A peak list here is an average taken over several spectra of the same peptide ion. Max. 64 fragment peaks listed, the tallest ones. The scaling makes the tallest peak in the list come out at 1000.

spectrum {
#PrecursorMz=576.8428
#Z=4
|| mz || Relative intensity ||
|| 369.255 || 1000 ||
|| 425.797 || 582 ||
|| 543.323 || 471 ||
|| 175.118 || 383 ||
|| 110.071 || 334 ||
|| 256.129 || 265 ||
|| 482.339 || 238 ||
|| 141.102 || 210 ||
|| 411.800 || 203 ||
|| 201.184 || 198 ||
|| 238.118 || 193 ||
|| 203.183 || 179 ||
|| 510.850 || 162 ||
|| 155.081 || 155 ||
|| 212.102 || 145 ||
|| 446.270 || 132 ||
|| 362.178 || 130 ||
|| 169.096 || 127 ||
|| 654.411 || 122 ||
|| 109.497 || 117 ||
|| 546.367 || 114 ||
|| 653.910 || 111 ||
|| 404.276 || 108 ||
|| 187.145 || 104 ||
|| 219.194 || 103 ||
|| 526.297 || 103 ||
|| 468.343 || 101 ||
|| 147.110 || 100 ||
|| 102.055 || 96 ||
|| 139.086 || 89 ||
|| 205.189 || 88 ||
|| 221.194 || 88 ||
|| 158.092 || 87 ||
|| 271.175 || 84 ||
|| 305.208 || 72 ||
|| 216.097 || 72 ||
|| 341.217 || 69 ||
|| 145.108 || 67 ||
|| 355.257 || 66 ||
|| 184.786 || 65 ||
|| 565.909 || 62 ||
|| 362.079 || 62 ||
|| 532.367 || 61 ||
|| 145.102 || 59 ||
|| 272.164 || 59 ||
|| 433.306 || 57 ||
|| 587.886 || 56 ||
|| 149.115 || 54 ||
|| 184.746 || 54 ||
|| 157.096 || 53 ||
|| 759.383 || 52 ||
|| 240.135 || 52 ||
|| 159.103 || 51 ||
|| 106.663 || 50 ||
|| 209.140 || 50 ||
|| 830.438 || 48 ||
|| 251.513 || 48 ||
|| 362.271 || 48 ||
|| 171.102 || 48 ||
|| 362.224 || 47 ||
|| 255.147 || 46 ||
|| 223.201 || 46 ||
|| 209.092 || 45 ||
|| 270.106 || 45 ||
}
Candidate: (+304.21)-K(+304.21)IIGATNPAASEPGTIR [99%]
Modifications: an iTRAQ 8-plex tag on the N-terminus and an iTRAQ 8-plex tag on K1 | Matched intensity: 62% | Cleavages seen: 11 of 16 | Protein match: Nucleoside diphosphate kinase 1 (NDK1, P39207) | Position in protein: 86-102 | Species: Arabidopsis thaliana | Residues the ladder does not order: T6-N7, P8-A9, S11-E12, G14-I16
Matched peaks:
immonium E: 102.055
int PA-CO: 141.102
int PG: 155.081
y1-NH3+: 158.092
int PA: 169.096
y1+: 175.118
int NP: 212.102
int TN: 216.097
int PGT-H2O: 238.118
int PAA: 240.135
int PGT: 256.129
y2-NH3+: 271.175
y5++: 272.164
whole tag: 305.208
b1++: 369.255
b2++: 425.797
y4+: 446.270
b3++: 482.339
b4++: 510.850
y5-NH3+: 526.297
y5+: 543.323
b5++: 546.367
b6-H2O++: 587.886
b7++: 653.910
b7++ isotope: 654.411
y7+: 759.383
y8+: 830.438

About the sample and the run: The sample originates from Arabidopsis thaliana. Fragmentation by HCD.